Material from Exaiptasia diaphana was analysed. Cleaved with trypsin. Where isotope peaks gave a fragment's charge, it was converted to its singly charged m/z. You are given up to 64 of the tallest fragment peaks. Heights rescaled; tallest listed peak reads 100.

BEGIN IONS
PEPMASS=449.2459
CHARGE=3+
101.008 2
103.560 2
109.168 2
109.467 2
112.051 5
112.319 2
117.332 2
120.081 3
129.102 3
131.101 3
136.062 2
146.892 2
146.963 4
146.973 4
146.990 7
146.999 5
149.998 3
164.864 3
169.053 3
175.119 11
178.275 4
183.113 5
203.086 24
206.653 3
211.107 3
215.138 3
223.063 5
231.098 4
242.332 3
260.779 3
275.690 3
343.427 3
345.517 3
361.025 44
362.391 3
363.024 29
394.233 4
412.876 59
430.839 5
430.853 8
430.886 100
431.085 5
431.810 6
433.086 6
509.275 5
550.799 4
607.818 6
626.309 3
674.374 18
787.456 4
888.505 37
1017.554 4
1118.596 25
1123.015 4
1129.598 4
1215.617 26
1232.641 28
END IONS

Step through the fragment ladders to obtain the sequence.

The precursor at m/z 449.2459 with charge 3+ has a neutral mass of 1344.716 Da.

y series, read from the C-terminus, starting from water plus a proton (19.018):
y1 175.119: +156.101 = R
y(n) 674.374: +499.255 = residues not identified by this step
y(n) 787.456: +113.082 = L/I
y(n) 888.505: +101.049 = T
y(n) 1017.554: +129.049 = E
y(n) 1118.596: +101.042 = T
y(n) 1232.641: +114.045 = N
Delta (MH+ - last y): 113.08 = L/I

Partial sequence: LNTETL[gap 499.255]R. L is written for L/I.

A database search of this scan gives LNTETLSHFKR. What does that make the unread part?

Gap 499.255 -> SHFK (499.254)
Its calculated mass is 1344.715 Da, and the precursor gives 1344.716.

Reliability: 99%
Fragment ions:
y1+ 175.119
y5+ 674.374
y6+ 787.456
y6++ 394.233
y7+ 888.505
y8+ 1017.554
y8++ 509.275
y9+ 1118.596
y10+ 1232.641
y9-H2O++ 550.799
y10-NH3+ 1215.617
y10-H2O++ 607.818
b2-NH3+ 211.107
F immonium 120.081